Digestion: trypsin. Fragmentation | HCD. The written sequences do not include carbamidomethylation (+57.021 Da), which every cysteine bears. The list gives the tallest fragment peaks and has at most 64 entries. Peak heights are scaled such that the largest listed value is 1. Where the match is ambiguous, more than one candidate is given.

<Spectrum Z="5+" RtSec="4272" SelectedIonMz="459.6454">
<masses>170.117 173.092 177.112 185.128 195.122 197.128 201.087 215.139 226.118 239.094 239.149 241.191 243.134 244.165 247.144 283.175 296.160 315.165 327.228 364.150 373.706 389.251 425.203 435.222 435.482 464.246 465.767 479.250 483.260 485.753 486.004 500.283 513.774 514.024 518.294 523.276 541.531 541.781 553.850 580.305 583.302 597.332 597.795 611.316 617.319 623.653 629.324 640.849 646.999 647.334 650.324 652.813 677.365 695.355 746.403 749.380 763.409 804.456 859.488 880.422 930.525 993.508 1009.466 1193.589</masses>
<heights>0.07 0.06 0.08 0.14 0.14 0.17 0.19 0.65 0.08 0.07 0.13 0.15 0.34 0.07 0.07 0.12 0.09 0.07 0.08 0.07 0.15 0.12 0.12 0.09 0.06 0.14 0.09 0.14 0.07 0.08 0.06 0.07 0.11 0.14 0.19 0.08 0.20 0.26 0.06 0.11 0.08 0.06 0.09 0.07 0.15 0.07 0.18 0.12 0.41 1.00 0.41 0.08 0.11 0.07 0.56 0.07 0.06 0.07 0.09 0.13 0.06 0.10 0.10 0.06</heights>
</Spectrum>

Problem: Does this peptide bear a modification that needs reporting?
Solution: No modification to report.

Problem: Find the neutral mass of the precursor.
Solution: First m/z − 1.00728, then × 5: 2293.191 Da.

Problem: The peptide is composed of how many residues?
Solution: 19 residues in total.

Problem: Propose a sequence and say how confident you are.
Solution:
1) LELAEMKEKYEAIVEENKK (prob. 99%)

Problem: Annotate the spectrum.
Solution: 173.092 (internal-AE-CO), 185.128 (internal-LA), 201.087 (internal-AE), 215.139 (a2+), 243.134 (b2+), 315.165 (y5-H2O++), 364.150 (internal-YEA), 373.706 (y6++), 389.251 (y3+), 465.767 (y8++), 500.283 (y4-H2O+), 518.294 (y4+), 580.305 (y14+++), 629.324 (y5-H2O+), 646.999 (y16+++), 647.334 (y5+), 746.403 (y6+), 859.488 (y7+), 930.525 (y8+)

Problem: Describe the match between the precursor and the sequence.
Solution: Against the calculated m/z of 459.6448, the error is +1.3 ppm.

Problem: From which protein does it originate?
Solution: c-Myc-binding protein (MYCBP, Q99417), residues 67 to 85.

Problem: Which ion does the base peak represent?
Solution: m/z 647.334 is due to y5+, that is, the last 5 residues (EENKK), charge 1+.